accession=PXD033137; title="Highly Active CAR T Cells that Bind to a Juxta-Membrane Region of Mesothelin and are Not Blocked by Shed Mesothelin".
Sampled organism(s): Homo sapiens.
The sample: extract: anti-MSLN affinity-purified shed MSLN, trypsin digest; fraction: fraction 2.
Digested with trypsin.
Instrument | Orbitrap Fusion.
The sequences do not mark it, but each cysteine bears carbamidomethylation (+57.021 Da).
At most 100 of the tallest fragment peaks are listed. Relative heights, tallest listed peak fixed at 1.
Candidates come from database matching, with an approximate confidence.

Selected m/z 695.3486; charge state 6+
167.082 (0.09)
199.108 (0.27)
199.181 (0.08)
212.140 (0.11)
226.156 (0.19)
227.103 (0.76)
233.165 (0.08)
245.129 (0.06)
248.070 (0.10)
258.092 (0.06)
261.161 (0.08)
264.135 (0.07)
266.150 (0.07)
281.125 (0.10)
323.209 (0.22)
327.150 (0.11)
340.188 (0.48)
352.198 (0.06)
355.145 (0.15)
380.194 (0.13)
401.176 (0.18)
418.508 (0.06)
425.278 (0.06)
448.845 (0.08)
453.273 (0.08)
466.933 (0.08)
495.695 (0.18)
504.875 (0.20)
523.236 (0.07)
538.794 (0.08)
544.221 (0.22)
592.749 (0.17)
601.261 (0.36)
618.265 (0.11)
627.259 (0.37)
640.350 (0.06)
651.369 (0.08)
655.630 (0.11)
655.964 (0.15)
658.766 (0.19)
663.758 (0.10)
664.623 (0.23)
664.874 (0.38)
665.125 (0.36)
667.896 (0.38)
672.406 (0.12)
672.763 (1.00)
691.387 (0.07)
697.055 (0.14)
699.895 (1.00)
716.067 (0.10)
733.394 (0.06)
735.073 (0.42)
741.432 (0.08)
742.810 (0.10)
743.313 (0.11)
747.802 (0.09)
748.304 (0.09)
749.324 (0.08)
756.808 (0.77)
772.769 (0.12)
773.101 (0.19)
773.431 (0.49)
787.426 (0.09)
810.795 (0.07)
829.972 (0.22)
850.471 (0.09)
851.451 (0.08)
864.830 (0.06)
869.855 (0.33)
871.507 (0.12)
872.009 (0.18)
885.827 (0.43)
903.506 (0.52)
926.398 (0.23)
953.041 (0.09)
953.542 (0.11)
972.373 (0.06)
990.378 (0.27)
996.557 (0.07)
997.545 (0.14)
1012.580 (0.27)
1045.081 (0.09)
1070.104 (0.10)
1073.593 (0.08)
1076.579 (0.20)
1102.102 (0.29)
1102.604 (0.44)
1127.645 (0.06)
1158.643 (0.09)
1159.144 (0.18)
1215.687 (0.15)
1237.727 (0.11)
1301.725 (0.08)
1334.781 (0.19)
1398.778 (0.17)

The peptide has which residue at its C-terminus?
Arginine [R].

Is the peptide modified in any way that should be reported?
Yes. Reportable: oxidation on M34.

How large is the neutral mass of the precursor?
The expression (m/z − 1.00728) × 6 evaluates to 4166.048 Da.

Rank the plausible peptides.
#1 SCDKTHTCPPCPAPELLGGPSVFLFPPKPKDTLM[Oxidation]ISR (0.95)

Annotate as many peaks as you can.
199.11 int PE-28
226.16 int PK
227.10 int PE
233.17 int FL-28
245.13 y_2-17
248.07 b_2
258.09 int CP
261.16 int FL
266.15 int PAP
323.21 int PPK
340.19 int PEL
355.15 int CPP
448.85 b_11^3
453.27 int PELL
466.93 y_12^3
495.70 b_8^2
504.88 b_13^3
523.24 int PPCPA
538.79 y_9^2
544.22 b_9^2
592.75 b_10^2
651.37 y_11^2
655.63 b_17^3
655.96 b_17^3 isotope
663.76 b_11-18^2
667.90 y_12-64^2
672.41 y_6-64
672.76 b_11^2
691.39 y_12-17^2
697.06 y_18^3
699.90 y_12^2
716.07 y_19^3
735.07 y_20^3
741.43 y_13-64^2
747.80 b_13-18^2
748.30 b_13-18^2 isotope
756.81 b_13^2
772.77 y_21^3
773.10 y_21^3 isotope
773.43 y_13^2
829.97 y_14^2
869.86 b_15^2
871.51 y_15-64^2
872.01 y_15-64^2 isotope
885.83 y_24^3
903.51 y_15^2
926.40 b_16^2
953.04 y_16^2
953.54 y_16^2 isotope
972.37 b_8-18
990.38 b_8
996.56 y_17^2
1012.58 y_9-64
1045.08 y_18^2
1070.10 y_20-64^2
1073.59 y_19^2
1076.58 y_9
1102.10 y_20^2
1102.60 y_20^2 isotope
1158.64 y_21^2
1159.14 y_21^2 isotope
1237.73 y_11-64
1301.73 y_11
1334.78 y_12-64
1398.78 y_12

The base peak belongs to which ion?
Ion y_12^2 is the peak at m/z 699.895: the last 12 residues (PPKPKDTLMISR), charge 2+.

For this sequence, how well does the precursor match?
The deviation from the calculated m/z of 695.3483 is +0.4 ppm.